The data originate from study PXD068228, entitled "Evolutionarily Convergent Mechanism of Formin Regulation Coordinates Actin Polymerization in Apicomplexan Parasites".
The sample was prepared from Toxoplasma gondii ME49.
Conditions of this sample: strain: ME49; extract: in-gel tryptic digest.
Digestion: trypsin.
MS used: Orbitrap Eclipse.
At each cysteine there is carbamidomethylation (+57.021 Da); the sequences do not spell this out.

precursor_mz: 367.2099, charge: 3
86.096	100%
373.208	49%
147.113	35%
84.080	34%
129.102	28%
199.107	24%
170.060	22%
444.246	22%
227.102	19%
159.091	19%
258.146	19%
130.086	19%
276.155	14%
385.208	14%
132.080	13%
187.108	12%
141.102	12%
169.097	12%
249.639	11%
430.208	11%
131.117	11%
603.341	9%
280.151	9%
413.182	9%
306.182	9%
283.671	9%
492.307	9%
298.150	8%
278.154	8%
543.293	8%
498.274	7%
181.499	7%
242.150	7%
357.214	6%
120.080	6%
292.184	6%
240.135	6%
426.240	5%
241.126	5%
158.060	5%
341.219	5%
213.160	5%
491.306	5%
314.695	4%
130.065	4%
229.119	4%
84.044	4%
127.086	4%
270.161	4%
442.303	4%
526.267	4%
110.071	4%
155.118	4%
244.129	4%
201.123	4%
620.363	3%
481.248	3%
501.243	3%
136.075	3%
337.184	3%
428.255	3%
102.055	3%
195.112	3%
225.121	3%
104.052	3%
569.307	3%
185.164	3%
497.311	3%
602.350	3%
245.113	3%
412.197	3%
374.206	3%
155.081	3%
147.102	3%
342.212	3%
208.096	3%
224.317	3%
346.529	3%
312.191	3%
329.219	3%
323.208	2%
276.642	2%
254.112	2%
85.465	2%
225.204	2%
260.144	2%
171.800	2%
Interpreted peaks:
147.113 → y1 +K
276.155 → y2 +E
373.208 → y3 +P
187.108 → y3^2
444.246 → y4 +A
430.208 → b3 +WKD
543.293 → b4 +L
129.102 → y1-H2O
130.086 → y1-NH3
258.146 → y2-H2O
270.161 → y5-H2O^2
412.197 → b3-H2O
413.182 → b3-NH3
526.267 → b4-NH3
141.102 → AP-CO internal
169.097 → AP internal
199.107 → PE-CO internal
201.123 → DL-CO internal
227.102 → PE internal
229.119 → DL internal
244.129 → KD internal
357.214 → KDL internal
84.044 → immonium E-H2O
84.080 → immonium K-NH3
86.096 → immonium L/I
102.055 → immonium E
159.091 → immonium W
Leading candidate: WKDLIAPEK (prob. 0.99)
Modified residues: none; Chemical formula: C52H82N12O14; Calculated mass: 1098.6073 Da; Precursor mass error: +0.5 ppm; Protein match: Ribosomal L1p/L10e family protein (TGME49_314750, A0A125YLK2); Position in protein: 192-200; Organism: Toxoplasma gondii; Measured neutral mass: 1098.608 Da; Order not shown by the fragments: W1-D3